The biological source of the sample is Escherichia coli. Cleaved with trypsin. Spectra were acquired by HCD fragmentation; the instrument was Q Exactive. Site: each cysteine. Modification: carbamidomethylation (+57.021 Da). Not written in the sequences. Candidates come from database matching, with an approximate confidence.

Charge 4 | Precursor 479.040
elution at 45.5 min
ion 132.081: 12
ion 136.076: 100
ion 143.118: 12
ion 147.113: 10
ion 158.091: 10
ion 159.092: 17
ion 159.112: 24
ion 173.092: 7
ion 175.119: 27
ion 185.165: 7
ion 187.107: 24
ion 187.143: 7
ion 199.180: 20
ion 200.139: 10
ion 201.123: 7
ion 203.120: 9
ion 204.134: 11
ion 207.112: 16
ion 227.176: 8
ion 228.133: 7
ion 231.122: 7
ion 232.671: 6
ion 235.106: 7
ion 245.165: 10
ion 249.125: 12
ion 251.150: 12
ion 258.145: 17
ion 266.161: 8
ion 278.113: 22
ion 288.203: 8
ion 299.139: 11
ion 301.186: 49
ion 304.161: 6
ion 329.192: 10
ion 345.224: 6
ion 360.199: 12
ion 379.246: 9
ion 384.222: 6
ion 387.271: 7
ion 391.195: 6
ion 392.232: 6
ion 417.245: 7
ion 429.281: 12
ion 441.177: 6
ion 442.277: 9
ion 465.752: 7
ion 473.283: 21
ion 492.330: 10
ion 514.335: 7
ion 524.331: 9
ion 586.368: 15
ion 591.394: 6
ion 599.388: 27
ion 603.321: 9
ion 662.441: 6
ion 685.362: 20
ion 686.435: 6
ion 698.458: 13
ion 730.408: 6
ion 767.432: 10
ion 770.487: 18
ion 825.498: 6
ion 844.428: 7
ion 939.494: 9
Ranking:
* KHLLVAYYNLVGIKPGK (confidence 99%)
Mods: none
Calculated mass: 1912.1298 Da
Share of listed intensity explained: 37%
Bonds covered: 12 of 16
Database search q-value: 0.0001
Protein: Regulator of sigma D (rsd, P0AFX5)
Residues: 27-43
Residues the ladder does not order: K1-H2, Y8-L10, G12-I13
Peak assignments:
imm. Y	136.08
y3	301.19
y6	599.39
y2-17	187.11
y7	698.46
y4	429.28
y2	204.13
y1	147.11
b4	492.33
b3	379.25
b2	266.16
b5	591.39
b6	662.44
b7	825.50
internal NLVG	384.22
internal YYN	441.18
internal YNL	391.20
Apparently also in the isolation window: SVALILAGGR (2+, m/z 478.80): y1 175.12, b3 258.15, y4 360.20, y5 473.28, y6 586.37, y8 770.49